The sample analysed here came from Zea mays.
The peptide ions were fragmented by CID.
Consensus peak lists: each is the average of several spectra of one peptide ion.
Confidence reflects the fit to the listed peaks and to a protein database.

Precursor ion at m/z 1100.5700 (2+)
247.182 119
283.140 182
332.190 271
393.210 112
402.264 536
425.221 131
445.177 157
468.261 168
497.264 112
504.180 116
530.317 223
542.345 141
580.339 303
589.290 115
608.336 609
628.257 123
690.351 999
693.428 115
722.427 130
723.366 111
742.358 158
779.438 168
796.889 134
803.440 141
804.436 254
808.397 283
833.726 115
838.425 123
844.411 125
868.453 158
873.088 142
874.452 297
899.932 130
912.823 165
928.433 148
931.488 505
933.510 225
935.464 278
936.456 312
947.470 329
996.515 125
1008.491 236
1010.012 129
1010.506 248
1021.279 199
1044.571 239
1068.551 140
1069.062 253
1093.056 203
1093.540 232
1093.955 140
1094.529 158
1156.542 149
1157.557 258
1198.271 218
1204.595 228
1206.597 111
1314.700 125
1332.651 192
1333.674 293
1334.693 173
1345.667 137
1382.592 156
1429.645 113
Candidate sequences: {"AIFYIIM(ox)QC(cam)LGAIC(cam)GAGVVK": "weak", "ALFYIIM(ox)QC(cam)LGAIC(cam)GAGVVK": "very weak"}
Identified fragments (first sequence):
y7 690.351
b5 608.336
y4 402.264
y10 931.488
a5 580.339
y9 874.452
b12-CH4SO 1333.674
b3 332.190
p-CH4SO++ isotope 1069.062
y11 1044.571
y18++ 1008.491
y12 1204.595
y6 530.317
y13 1332.651
b12-CH4SO isotope 1334.693
b7 868.453
b9 1156.542
y8 803.440
p-CH4SO++ 1068.551
y15++ 796.889
b8 996.515